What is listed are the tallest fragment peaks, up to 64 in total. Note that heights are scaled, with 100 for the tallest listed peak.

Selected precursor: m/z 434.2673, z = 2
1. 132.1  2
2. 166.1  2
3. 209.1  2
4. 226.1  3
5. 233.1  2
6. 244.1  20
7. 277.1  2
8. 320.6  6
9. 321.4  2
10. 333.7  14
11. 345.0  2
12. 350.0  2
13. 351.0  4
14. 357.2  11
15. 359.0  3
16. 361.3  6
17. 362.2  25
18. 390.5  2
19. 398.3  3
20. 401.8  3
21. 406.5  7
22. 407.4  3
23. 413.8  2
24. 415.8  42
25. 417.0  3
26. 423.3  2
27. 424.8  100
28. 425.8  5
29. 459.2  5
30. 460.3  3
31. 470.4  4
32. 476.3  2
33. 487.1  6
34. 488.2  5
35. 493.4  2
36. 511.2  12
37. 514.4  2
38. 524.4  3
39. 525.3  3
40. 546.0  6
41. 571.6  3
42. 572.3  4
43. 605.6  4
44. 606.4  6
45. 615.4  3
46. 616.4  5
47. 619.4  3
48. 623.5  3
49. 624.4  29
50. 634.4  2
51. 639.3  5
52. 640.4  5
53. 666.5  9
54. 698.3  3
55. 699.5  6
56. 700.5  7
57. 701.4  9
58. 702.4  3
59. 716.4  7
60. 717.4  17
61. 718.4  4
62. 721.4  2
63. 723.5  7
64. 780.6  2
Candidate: SGGPVIIPK
Match confidence: 0.99
PTMs: none
Theoretical neutral mass: 866.5226 Da
Precursor error: -2.9 ppm
Protein match: Lactate utilization protein C (lutC, O32259)
Location: 86-94
Taxon: Bacillus subtilis
Cleavage: one end was not made by the enzyme
Order taken from the database: S1-G2, P4-V5
Explained peaks: y2 = 244.1, y3 = 357.2, y4 = 470.4, y6 = 666.5, y6++ = 333.7, y7 = 723.5, y7++ = 362.2, b5 = 398.3, b6 = 511.2, b7 = 624.4, b8 = 721.4, y2-H2O = 226.1, b6-H2O = 493.4, b7-H2O = 606.4, parent-H2O++ = 424.8

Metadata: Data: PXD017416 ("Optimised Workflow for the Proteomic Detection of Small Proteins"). Sample source (organism): Bacillus subtilis subsp. subtilis str. 168. Experimental condition: strain: 168 trp+; material: cells (intracellular proteins); extract: Arg-C digest; method: LTQ Orbitrap Elite, CID. Fragmentation technique: CID. MS2 resolution: low (0.5 m/z tolerance).